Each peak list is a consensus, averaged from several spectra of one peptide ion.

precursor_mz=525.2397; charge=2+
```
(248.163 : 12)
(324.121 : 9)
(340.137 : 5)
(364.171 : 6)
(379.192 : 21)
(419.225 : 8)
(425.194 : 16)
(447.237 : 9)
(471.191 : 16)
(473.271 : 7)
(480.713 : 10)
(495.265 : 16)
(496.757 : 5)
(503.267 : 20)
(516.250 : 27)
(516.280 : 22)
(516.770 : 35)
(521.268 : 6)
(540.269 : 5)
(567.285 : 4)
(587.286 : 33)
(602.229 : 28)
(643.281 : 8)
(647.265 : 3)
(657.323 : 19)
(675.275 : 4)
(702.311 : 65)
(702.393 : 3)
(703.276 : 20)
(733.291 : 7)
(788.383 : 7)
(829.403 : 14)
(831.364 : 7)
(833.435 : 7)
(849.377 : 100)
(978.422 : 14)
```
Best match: AEFDAHMTK
Probability correct: 99%
Molecular formula: C45H68N12O15S
Calculated mass: 1048.4648 Da
Intensity explained: 54%
Bonds covered: 6 of 8
Annotation: 324.12 is int DAH | 340.14 is int AHM | 379.19 is y3+ | 425.19 is y7++ | 471.19 is int FDAH | 480.71 is y8-H2O++ | 516.25 is y4+ | 587.29 is y5+ | 702.31 is y6+ | 831.36 is y7-H2O+ | 849.38 is y7+ | 978.42 is y8+

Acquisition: The sample material stems from Zea mays. The data were collected using CID fragmentation.